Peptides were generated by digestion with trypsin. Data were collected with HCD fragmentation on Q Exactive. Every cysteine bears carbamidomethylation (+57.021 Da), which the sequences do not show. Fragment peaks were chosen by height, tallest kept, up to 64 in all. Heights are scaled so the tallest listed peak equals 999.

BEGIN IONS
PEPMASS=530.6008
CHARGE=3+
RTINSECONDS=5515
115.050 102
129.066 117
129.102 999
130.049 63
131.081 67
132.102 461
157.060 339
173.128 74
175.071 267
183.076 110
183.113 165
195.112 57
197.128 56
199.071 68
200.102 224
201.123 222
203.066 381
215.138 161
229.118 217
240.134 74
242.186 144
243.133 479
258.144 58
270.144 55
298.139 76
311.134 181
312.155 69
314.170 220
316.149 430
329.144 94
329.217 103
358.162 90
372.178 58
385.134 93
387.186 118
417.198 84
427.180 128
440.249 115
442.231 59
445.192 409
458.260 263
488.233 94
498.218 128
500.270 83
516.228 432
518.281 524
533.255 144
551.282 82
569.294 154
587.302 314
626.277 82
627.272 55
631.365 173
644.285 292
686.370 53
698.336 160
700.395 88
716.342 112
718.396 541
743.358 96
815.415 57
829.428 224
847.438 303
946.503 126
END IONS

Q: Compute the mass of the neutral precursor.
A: First m/z − 1.00728, then × 3: 1588.781 Da.

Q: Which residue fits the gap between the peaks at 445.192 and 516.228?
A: The peaks are 71.036 apart, matching alanine (A) with residue mass 71.037.

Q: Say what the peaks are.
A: y6+ = 718.396 | y4+ = 518.281 | y2-H2O+ = 243.133 | y1+ = 132.102 | b5+ = 516.228 | b3+ = 316.149 | b4+ = 445.192 | b2+ = 203.066 | y7+ = 847.438 | b6+ = 644.285 | a2+ = 175.071 | int(ESLK) = 458.260 | int(AQ) = 200.102 | y7-H2O+ = 829.428 | int(SL) = 201.123 | int(LEA) = 314.170 | int(DL) = 229.118 | int(EAQ-H2O) = 311.134 | y5+ = 631.365 | int(SL-H2O) = 183.113 | int(LK) = 242.186 | b4-H2O+ = 427.180 | b5-H2O+ = 498.218 | y8+ = 946.503 | int(KEE) = 387.186 | int(SLK) = 329.217 | b7+ = 743.358 | int(EAQ) = 329.144 | a5+ = 488.233 | int(DLE) = 358.162 | a4+ = 417.198 | y4-H2O+ = 500.270 | b6-H2O+ = 626.277 | b3-H2O+ = 298.139 | int(KE-H2O) = 240.134 | int(SL-CO) = 173.128 | int(LEAQ) = 442.231 | int(KE) = 258.144 | y3-H2O+ = 372.178

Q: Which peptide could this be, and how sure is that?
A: SDLEAQVESLKEEL
Certainty: 0.99

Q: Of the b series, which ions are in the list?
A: b2, b3, b4, b5, b6 and b7.

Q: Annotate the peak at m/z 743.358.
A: The peak at m/z 743.358 comes from b7+, that is, the first 7 residues (SDLEAQV), charge 1+.